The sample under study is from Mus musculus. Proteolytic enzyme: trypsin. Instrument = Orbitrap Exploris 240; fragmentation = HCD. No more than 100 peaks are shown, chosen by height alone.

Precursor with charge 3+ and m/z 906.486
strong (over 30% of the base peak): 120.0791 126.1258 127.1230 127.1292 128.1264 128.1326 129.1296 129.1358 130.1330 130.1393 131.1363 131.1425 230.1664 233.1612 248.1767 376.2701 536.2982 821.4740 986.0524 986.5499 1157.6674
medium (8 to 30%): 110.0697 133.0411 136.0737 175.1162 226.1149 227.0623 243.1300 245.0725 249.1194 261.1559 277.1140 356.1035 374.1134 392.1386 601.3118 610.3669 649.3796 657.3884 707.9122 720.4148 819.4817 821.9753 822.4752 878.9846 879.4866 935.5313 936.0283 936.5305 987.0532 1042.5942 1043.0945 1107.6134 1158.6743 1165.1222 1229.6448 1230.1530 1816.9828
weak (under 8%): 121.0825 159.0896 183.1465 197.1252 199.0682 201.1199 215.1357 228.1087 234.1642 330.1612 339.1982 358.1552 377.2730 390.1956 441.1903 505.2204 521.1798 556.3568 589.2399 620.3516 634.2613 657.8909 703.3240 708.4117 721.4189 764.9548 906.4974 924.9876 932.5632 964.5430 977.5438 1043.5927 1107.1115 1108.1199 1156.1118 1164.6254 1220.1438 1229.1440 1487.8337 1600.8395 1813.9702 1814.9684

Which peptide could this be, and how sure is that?
1) LFEDELTLDNLTRPQLVALC(cam)K(tmt) [99%]

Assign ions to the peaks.
| m/z | ion |
|---|---|
| 120.0791 | F immonium |
| 121.0825 | F immonium isotope |
| 126.1258 | reporter |
| 127.1230 | reporter |
| 127.1292 | reporter |
| 128.1264 | reporter |
| 128.1326 | reporter |
| 129.1296 | reporter |
| 129.1358 | reporter |
| 130.1330 | reporter |
| 130.1393 | reporter |
| 131.1363 | reporter |
| 131.1425 | reporter |
| 133.0411 | C(cam) immonium |
| 197.1252 | LT-H2O internal |
| 215.1357 | LT internal |
| 226.1149 | PQ internal |
| 227.0623 | ED-H2O internal |
| 230.1664 | intact tag |
| 233.1612 | a2 |
| 234.1642 | a2 isotope |
| 243.1300 | EL internal |
| 245.0725 | ED internal |
| 249.1194 | FE-CO internal |
| 261.1559 | b2 |
| 277.1140 | FE internal |
| 330.1612 | TLD internal |
| 339.1982 | PQL internal |
| 356.1035 | EDE-H2O internal |
| 358.1552 | DEL internal |
| 374.1134 | EDE internal |
| 376.2701 | y1 |
| 377.2730 | y1 isotope |
| 390.1956 | b3 |
| 392.1386 | FED internal |
| 505.2204 | b4 |
| 521.1798 | FEDE internal |
| 536.2982 | y2 |
| 634.2613 | b5 |
| 649.3796 | y3 |
| 657.3884 | y9^2 |
| 657.8909 | y9^2 isotope |
| 707.9122 | y10^2 |
| 708.4117 | y10^2 isotope |
| 720.4148 | y4 |
| 721.4189 | y4 isotope |
| 819.4817 | y5 |
| 821.4740 | y12^2 |
| 821.9753 | y12^2 isotope |
| 822.4752 | y12^2 2nd isotope |
| 878.9846 | y13^2 |
| 879.4866 | y13^2 isotope |
| 932.5632 | y6 |
| 935.5313 | y14^2 |
| 936.0283 | y14^2 isotope |
| 936.5305 | y14^2 2nd isotope |
| 977.5438 | y15-NH3^2 |
| 986.0524 | y15^2 |
| 986.5499 | y15^2 isotope |
| 987.0532 | y15^2 2nd isotope |
| 1042.5942 | y16^2 |
| 1043.0945 | y16^2 isotope |
| 1043.5927 | y16^2 2nd isotope |
| 1107.1115 | y17^2 |
| 1107.6134 | y17^2 isotope |
| 1108.1199 | y17^2 2nd isotope |
| 1156.1118 | y18-NH3^2 |
| 1157.6674 | y8 |
| 1158.6743 | y8 isotope |
| 1164.6254 | y18^2 |
| 1220.1438 | y19-H2O^2 |
| 1229.1440 | y19^2 |
| 1229.6448 | y19^2 isotope |
| 1230.1530 | y19^2 2nd isotope |

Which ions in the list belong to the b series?
b2, b3, b4 and b5.